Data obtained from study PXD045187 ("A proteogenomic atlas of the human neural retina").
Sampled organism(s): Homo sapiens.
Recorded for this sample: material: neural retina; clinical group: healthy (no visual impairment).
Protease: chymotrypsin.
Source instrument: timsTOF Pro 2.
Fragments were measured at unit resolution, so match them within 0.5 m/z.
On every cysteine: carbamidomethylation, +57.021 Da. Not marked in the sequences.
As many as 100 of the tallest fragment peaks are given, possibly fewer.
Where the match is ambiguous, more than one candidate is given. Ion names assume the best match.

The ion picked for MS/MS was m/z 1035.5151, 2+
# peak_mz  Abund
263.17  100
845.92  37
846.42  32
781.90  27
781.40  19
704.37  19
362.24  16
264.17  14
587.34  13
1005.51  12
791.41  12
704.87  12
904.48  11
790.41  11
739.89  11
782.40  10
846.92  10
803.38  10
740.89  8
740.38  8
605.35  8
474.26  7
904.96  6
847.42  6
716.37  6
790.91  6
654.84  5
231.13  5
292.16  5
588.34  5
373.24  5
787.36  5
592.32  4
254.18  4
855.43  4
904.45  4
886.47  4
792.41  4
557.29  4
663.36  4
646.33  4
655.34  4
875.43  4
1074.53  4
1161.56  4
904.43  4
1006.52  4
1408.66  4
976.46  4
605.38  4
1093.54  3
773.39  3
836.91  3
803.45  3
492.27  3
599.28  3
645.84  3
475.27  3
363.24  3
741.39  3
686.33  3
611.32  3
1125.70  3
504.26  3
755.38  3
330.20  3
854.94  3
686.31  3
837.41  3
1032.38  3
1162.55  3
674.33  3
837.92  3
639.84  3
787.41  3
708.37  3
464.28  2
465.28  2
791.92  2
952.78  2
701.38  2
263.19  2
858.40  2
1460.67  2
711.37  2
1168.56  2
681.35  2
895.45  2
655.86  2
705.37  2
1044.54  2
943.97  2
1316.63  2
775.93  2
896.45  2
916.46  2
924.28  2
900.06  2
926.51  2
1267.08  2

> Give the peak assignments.
mz,ion
263.17,y2
362.24,y3
363.24,y3 13C
464.28,a5
474.26,b5-18
492.27,b5
587.34,b6-18
592.32,y5
605.35,b6
663.36,y6
773.39,b8-18
791.41,b8
886.47,b9-18
904.48,b9
1005.51,b10
1006.52,b10 13C
1074.53,b11-18
1161.56,b12-18
1162.55,b12-18 13C
1408.66,y13
1460.67,b15-18

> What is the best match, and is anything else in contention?
TVSGFLGELTSSEVATEVPF
Match probability: 0.99

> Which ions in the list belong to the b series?
b5, b6, b8, b9 and b10.

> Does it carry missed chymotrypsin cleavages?
Yes, 3; the enzyme did not cut after F5, L6 and L9.

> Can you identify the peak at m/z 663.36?
The peak at m/z 663.36 comes from y6, that is, the last 6 residues (ATEVPF), charge 1+.

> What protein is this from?
S-arrestin (SAG, P10523), residues 338 to 357.